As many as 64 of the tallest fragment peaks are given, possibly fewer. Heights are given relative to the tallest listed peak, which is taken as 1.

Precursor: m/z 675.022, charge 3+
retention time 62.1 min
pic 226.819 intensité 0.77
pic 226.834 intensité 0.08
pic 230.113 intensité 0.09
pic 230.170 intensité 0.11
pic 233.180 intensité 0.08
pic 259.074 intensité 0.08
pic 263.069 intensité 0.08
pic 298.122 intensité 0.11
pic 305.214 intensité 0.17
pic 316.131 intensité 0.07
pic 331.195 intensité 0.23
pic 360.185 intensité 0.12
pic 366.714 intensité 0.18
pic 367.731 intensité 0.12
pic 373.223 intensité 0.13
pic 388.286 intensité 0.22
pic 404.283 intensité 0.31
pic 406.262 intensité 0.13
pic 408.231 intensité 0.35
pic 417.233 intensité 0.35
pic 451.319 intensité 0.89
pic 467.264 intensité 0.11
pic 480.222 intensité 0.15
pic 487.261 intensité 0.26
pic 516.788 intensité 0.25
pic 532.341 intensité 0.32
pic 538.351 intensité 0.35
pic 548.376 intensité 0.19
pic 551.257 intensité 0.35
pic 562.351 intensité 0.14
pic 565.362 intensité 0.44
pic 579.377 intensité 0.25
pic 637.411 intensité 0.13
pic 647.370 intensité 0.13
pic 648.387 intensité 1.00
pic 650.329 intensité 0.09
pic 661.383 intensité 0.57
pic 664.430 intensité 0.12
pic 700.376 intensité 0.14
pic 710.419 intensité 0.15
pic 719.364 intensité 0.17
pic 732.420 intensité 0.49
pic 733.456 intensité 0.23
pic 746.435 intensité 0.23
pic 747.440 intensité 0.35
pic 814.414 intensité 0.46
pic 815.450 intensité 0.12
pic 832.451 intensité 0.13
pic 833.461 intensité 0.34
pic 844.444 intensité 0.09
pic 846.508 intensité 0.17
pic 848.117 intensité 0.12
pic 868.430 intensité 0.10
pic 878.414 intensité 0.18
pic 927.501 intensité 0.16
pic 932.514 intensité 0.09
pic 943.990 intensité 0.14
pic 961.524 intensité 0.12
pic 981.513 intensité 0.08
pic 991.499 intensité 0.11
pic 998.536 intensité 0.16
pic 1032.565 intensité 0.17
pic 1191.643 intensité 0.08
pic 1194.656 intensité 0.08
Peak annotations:
230.113 internal AGT
305.214 whole tag
404.283 b1
480.222 y4
487.261 y5-CH4SO
532.341 b2
551.257 y5
650.329 y6
661.383 b3
700.376 y7-CH4SO
732.420 b4
814.414 y8-CH4SO
815.450 b5-H2O
833.461 b5
878.414 y8
927.501 y9-CH4SO
961.524 b6
991.499 y9
998.536 y10-CH4SO
1032.565 b7
Peptide call: (+304.21)-VQEATQAINNVAGTM(+15.99)R
Assignment confidence: confident, 99%
PTMs: a TMTpro tag on the N-terminus and oxidation on M15
Theoretical neutral mass: 2022.0489 Da
Protein's organism: Bdellovibrio bacteriovorus
Residues the ladder does not order: G13-R16

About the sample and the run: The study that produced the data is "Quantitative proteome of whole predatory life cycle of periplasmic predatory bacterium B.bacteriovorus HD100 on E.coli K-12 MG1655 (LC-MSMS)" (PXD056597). Species of origin: Bdellovibrio bacteriovorus HD100. Conditions of this sample: strain: HD100 and K-12 MG1655; material: cell pellet; genotype: wild type; medium: Ca/HEPES buffer. Digestion: trypsin. The instrument in this experiment was Orbitrap Fusion Lumos.